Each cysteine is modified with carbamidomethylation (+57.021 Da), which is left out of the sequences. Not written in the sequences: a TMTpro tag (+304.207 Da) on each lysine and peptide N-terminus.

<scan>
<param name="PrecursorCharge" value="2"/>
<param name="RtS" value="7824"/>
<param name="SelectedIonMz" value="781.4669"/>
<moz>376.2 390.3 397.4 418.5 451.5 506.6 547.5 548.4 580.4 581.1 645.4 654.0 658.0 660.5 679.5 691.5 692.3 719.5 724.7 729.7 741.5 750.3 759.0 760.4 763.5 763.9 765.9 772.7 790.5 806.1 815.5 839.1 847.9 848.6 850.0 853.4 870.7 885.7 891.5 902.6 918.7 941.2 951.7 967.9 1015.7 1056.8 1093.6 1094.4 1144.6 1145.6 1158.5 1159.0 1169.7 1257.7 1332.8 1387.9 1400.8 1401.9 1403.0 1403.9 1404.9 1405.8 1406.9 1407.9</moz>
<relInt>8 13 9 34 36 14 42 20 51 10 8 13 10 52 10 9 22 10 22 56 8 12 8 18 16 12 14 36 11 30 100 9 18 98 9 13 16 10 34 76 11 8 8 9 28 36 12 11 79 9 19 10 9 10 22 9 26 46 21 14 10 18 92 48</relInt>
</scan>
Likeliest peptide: IEIPLGELFAR - confident
Modifications: only the fixed ones
Elemental formula: C67[13C]7H121N15[15N]2O19
Error: -0.5 ppm
Intensity explained: 36%
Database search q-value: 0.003
Source protein: F-box only protein 41 (Fbxo41, Q6NS60)
Protein positions: 148-158
Observed mass: 1560.919 Da
Specificity: one end was not made by the enzyme
Residues whose order the peaks leave open: P4-L5, G6-E7, F9-A10
Identified fragments: 376.2: y3-NH3, 390.3: a1, 418.5: b1, 506.6: y4, 547.5: b2, 548.4: b2 isotope, 660.5: b3, 692.3: y6, 729.7: a4, 772.7: p-H2O++, 870.7: b5, 885.7: y8-NH3, 902.6: y8, 1015.7: y9, 1056.8: b7, 1144.6: y10, 1145.6: y10 isotope, 1169.7: b8, 1387.9: b10

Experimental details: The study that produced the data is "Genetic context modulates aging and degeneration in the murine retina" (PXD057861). Sample from Mus musculus. Sample details: material: retina; mixed conditions: nine mouse strains at 4, 12 and 18 months, both sexes, plus pooled carrier channel. Proteolysis: trypsin. Note that the data were acquired on Orbitrap Eclipse with CID fragmentation. Expect fragment mass errors of up to 0.5 m/z.